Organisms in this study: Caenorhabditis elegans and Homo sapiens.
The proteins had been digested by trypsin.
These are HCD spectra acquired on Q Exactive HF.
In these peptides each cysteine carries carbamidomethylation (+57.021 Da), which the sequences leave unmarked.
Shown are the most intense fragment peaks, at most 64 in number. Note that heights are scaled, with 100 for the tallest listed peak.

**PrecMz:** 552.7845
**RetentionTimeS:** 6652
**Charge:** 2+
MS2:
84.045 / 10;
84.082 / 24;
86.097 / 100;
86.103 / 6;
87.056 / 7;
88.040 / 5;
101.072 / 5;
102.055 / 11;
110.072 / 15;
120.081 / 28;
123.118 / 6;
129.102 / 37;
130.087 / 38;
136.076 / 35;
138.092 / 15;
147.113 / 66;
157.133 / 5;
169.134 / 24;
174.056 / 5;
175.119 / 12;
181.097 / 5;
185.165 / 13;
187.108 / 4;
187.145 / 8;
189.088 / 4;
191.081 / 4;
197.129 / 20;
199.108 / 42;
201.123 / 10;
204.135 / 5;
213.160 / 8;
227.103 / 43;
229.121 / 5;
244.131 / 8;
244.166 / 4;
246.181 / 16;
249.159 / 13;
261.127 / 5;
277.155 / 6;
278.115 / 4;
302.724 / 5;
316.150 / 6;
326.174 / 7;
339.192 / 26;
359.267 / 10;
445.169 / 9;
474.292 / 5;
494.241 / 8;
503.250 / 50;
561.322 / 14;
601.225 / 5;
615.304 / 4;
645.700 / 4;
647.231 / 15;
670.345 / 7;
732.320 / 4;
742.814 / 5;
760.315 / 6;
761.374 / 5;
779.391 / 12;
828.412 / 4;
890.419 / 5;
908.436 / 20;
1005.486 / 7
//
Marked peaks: {"147.113": "y1", "246.181": "y2", "359.267": "y3", "474.292": "y4", "561.322": "y5", "779.391": "y6", "908.436": "y7", "1005.486": "y8", "503.250": "y8²⁺", "197.129": "b2", "326.174": "b3", "129.102": "y1-H2O", "130.087": "y1-NH3", "761.374": "y6-H2O", "890.419": "y7-H2O", "494.241": "y8-H2O²⁺", "169.134": "a2", "185.165": "internal-LV-CO", "199.108": "internal-PE-CO", "213.160": "internal-LV", "227.103": "internal-PE", "316.150": "internal-SDL", "445.169": "internal-PEW(+31.99)", "647.231": "internal-PEW(+31.99)SD", "760.315": "internal-PEW(+31.99)SDL", "84.045": "immonium E-H2O", "84.082": "immonium K-NH3", "86.097": "immonium L/I", "88.040": "immonium D", "102.055": "immonium E"}
Match: VPEW(+31.99)SDLVK
Confidence: very likely
Mods: dioxidation on W4
Formula: C50H77N11O17
Calculated monoisotopic mass: 1103.5499 Da
Mass error: +4.1 ppm
Backbone bonds with an ion: 8 of 8
From protein: Small ribosomal subunit protein eS19 (rps-19, O18650)
Protein positions: 31-39
Organism: Caenorhabditis elegans
Observed mass: 1103.554 Da
Order taken from the database: none